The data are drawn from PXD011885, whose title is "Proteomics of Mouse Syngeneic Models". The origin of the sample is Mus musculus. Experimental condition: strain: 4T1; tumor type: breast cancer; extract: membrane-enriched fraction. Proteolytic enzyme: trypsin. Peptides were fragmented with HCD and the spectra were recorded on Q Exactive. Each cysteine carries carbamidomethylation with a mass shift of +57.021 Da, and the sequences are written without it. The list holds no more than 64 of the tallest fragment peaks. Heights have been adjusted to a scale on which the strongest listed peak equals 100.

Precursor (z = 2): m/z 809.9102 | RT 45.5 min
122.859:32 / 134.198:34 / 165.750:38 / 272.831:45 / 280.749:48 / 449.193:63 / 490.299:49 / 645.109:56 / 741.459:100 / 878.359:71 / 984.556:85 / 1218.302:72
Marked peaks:
y6: 741.459
y9: 984.556
b4: 449.193
b8: 878.359
Suggested sequence: SSHHWGADVRPELK (low)
Precursor neutral mass: 1617.806 Da